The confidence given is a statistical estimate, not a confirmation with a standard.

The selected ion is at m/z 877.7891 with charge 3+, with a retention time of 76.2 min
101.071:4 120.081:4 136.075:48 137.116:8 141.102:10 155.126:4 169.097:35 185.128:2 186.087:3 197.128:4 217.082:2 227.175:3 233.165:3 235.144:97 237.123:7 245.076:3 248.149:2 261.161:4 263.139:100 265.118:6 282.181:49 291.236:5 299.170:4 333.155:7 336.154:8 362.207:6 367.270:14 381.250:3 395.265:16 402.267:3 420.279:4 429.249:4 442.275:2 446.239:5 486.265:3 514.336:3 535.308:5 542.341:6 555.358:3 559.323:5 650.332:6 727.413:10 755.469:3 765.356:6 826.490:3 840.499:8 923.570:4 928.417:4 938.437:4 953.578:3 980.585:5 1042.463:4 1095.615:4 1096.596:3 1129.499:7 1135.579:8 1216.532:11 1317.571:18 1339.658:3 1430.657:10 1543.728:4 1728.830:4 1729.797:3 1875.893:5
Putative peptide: VYVPALIFGQLLTSSNYDDDEK[Label:13C(6)15N(2)]K[Label:13C(6)15N(2)]
Match confidence: 99%
PTMs: a heavy SILAC label on K22 and a heavy SILAC label on K23
Precursor error: +0.2 ppm
Matched intensity: 82%
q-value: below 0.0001
Protein match: DNA topoisomerase 2-beta (TOP2B, Q02880)
Position in protein: 156-178
Taxon: Homo sapiens
Precursor neutral mass: 2630.345 Da
Assignments: 155.13 = y1; 291.24 = y2; 420.28 = y3; 535.31 = y4; 650.33 = y5; 765.36 = y6; 928.42 = y7; 1042.46 = y8; 1129.50 = y9; 1216.53 = y10; 1317.57 = y11; 1430.66 = y12; 1543.73 = y13; 1728.83 = y15; 1875.89 = y16; 938.44 = y16^2; 1135.58 = y20^2; 263.14 = b2; 362.21 = b3; 137.12 = y1-H2O; 402.27 = y3-H2O; 235.14 = a2; 141.10 = int PA-CO; 169.10 = int PA; 185.13 = int AL; 186.09 = int GQ; 197.13 = int VP; 217.08 = int DE-CO; 227.18 = int LI; 233.17 = int IF-CO; 245.08 = int DE; 261.16 = int IF; 282.18 = int PAL; 299.17 = int GQL; 333.16 = int FGQ; 381.25 = int VPAL; 395.27 = int PALI; 446.24 = int IFGQ; 101.07 = imm(Q); 120.08 = imm(F); 136.08 = imm(Y)

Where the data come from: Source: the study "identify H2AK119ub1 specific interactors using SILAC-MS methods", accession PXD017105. Biological source: Homo sapiens. The sample: strain: HEK293T; material: nuclear extract pull-down; extract: mononucleosome pull-down, in-gel digest; bait: H2AK119ub1 mononucleosome and unmodified H2A mononucleosome mixed. Proteolysis: trypsin. Mass spectrometer Q Exactive, fragmentation HCD.